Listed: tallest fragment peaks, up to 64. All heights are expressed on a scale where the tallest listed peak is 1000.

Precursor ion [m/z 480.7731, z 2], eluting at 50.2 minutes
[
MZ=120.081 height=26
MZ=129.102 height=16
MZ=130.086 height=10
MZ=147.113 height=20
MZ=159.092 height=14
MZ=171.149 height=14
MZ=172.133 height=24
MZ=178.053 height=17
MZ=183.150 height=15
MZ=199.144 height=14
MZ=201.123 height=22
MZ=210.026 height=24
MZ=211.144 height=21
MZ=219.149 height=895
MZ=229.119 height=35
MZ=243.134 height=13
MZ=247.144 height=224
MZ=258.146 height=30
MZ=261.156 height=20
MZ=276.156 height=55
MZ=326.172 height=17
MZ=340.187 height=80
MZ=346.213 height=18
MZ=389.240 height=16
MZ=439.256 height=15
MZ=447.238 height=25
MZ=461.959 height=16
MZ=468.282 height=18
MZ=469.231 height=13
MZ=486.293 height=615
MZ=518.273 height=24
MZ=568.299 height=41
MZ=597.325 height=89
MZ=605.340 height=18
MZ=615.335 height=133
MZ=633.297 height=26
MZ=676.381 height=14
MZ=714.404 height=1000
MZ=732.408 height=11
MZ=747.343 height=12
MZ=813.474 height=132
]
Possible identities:
  FVVEPLEK - 99%
Mods: none
Precursor mass error: -1.2 ppm
Bond coverage: 7 of 7
Taxon: Dehalococcoides mccartyi
Ion assignments: 147.113: y(1) | 276.156: y(2) | 389.240: y(3) | 486.293: y(4) | 615.335: y(5) | 714.404: y(6) | 813.474: y(7) | 247.144: b(2) | 346.213: b(3) | 129.102: y(1)-H2O | 130.086: y(1)-NH3 | 258.146: y(2)-H2O | 468.282: y(4)-H2O | 597.325: y(5)-H2O | 219.149: a(2) | 171.149: int(VV-CO) | 183.150: int(PL-CO) | 199.144: int(VV) | 201.123: int(VE-CO) | 211.144: int(PL) | 229.119: int(VE) | 243.134: int(LE) | 326.172: int(VEP) | 340.187: int(EPL) | 439.256: int(VEPL) | 469.231: int(EPLE) | 120.081: immonium F

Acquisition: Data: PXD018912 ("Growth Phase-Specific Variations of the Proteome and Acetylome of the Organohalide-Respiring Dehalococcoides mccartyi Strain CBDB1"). Species sampled: Dehalococcoides mccartyi CBDB1. Sample details: strain: CBDB1; material: cells; medium: carbonate-buffered synthetic medium with acetate, hydrogen and 1,2,3-trichlorobenzene. The peptides result from digestion with trypsin.